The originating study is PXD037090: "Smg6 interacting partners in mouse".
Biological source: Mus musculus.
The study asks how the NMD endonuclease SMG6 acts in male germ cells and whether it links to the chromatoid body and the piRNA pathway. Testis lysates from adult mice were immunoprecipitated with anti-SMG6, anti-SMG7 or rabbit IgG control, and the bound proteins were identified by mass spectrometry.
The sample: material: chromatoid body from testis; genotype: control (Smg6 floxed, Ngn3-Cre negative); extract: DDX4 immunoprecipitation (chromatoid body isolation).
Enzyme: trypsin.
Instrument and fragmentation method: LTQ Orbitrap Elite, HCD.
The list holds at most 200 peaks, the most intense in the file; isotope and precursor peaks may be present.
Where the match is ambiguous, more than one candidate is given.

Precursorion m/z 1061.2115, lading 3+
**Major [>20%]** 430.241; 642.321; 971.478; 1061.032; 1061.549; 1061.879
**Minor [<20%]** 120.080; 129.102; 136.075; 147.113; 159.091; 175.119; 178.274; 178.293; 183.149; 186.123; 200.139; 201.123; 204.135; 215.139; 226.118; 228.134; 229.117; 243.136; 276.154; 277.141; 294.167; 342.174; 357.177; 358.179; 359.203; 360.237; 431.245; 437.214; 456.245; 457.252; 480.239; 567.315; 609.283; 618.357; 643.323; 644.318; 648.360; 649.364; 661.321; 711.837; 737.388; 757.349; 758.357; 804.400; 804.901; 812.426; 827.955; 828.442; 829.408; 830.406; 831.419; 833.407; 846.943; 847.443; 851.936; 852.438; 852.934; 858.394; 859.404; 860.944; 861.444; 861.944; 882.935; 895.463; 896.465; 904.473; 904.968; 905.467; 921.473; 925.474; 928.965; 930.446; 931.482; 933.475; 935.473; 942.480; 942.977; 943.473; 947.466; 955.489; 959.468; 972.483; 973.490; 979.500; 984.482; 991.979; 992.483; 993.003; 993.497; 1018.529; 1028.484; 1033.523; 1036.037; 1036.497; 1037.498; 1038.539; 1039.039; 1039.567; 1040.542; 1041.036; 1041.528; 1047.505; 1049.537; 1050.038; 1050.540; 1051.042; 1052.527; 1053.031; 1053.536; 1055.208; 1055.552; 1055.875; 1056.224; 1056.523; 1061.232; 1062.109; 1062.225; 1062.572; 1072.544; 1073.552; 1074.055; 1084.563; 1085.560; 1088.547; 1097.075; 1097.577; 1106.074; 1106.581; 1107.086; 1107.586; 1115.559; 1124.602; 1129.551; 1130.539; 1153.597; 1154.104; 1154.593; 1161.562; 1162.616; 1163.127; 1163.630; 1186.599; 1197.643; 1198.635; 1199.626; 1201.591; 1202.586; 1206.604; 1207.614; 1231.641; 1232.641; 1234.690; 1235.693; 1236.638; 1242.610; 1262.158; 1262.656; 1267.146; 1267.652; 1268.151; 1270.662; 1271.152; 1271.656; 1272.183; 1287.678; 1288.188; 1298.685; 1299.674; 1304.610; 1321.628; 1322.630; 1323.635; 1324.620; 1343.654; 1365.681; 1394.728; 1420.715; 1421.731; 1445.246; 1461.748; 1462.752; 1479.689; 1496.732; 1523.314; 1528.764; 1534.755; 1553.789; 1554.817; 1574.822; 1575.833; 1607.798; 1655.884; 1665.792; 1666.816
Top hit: HRPGSISWDGLDTGKLYTLILTDPDAPSR (very high, 99%)
Modified residues: none | Monoisotopic mass: 3180.6204 Da | Mass error: -2.4 ppm | Explained intensity: 49% | Cleavages seen: 20 of 28 | Organism: Mus musculus
What each peak is: 175.119 is y1 | 359.203 is y3 | 430.241 is y4 | 642.321 is y6 | 757.349 is y7 | 858.394 is y8 | 971.478 is y9 | 1084.563 is y10 | 1197.643 is y11 | 1298.685 is y12 | 1461.748 is y13 | 1574.822 is y14 | 1267.652 is y23++ | 294.167 is b2 | 648.360 is b6 | 921.473 is b8 | 1036.497 is b9 | 1206.604 is b11 | 1321.628 is b12 | 661.321 is b12++ | 711.837 is b13++ | 1479.689 is b14 | 1607.798 is b15 | 804.400 is b15++ | 860.944 is b16++ | 942.480 is b17++ | 993.003 is b18++ | 1049.537 is b19++ | 1106.074 is b20++ | 1162.616 is b21++ | 1270.662 is b23++ | 342.174 is y3-NH3 | 979.500 is y18-H2O++ | 276.154 is b2-H2O | 277.141 is b2-NH3 | 1304.610 is b12-NH3 | 851.936 is b16-H2O++ | 933.475 is b17-H2O++ | 984.482 is b18-NH3++ | 1040.542 is b19-H2O++ | 1097.075 is b20-H2O++ | 1153.597 is b21-H2O++ | 1262.158 is b23-NH3++ | 1055.208 is p-H2O+++ | 186.123 is int. GK | 201.123 is int. SI | 215.139 is int. TL | 229.117 is int. LD | 136.075 is imm Y | 159.091 is imm W | 431.245 is y4 M+1 | 643.323 is y6 M+1 | 758.357 is y7 M+1 | 804.901 is b15++ M+1 | 852.438 is b16-H2O++ M+1 | 852.934 is b16-H2O++ M+2 | 859.404 is y8 M+1 | 861.444 is b16++ M+1 | 861.944 is b16++ M+2 | 942.977 is b17++ M+1 | 943.473 is b17++ M+2 | 972.483 is y9 M+1 | 973.490 is y9 M+2 | 993.497 is b18++ M+1 | 1037.498 is b9 M+1 | 1041.036 is b19-H2O++ M+1 | 1050.038 is b19++ M+1 | 1050.540 is b19++ M+2 | 1051.042 is b19++ M+3 | 1085.560 is y10 M+1 | 1097.577 is b20-H2O++ M+1 | 1154.104 is b21-H2O++ M+1 | 1163.127 is b21++ M+1 | 1163.630 is b21++ M+2 | 1207.614 is b11 M+1 | 1262.656 is b23-NH3++ M+1 | 1268.151 is y23++ M+1 | 1322.630 is b12 M+1 | 1323.635 is b12 M+2 | 1462.752 is y13 M+1 | 1575.833 is y14 M+1
Likely co-fragmented peptide: HGLEVIYM(+15.99)IEPIDEYC(+57.02)VQQLKEFEGK, charge 3, m/z 1061.85; its peaks: 147.113 is y1 | 204.135 is y2 | 437.214 is b4 | 609.283 is y5 | 649.364 is b6 | 737.388 is y6 | 812.426 is b7 | 959.468 is b8 | 1072.544 is b9 | 1106.581 is y9 | 1201.591 is b10 | 1365.681 is y11